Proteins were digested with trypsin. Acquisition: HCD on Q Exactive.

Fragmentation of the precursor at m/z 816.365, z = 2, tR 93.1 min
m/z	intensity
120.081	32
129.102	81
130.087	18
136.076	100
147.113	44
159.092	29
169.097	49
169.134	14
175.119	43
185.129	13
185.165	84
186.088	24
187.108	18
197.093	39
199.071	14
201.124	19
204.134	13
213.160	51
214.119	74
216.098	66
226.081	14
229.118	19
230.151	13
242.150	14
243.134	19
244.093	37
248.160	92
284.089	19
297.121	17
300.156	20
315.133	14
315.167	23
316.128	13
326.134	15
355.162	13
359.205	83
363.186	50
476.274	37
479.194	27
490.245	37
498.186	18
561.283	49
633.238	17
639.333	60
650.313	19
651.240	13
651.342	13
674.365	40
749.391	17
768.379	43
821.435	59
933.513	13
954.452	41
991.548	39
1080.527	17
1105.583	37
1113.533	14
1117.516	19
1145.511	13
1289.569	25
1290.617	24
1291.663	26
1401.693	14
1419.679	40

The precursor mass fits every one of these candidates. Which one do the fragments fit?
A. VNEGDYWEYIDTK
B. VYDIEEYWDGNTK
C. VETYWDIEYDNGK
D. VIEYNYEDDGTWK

VNEGDYWEYIDTK, candidate A. The counts of b and y ions that match are 10 for A, 2 for B, 3 for C and 2 for D.

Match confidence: 0.99
Fragment assignments:
y1-18	129.10
y1-17	130.09
Y immonium	136.08
y1	147.11
W immonium	159.09
b2-17	197.09
b2	214.12
y2-18	230.15
y2	248.16
a3	315.17
b3-17	326.13
y3	363.19
y4	476.27
int. YWE	479.19
b5-17	498.19
y5	639.33
y6	768.38
y7	954.45
y8	1117.52
y10	1289.57
Probable co-eluting peptide: VIEGQNGLFIAMPSR, 2+, precursor 816.43. Ions: y1 175.12, b2 213.16, y3 359.21, y4 490.25, y5 561.28, y6 674.37, y7 821.44, y10 1105.58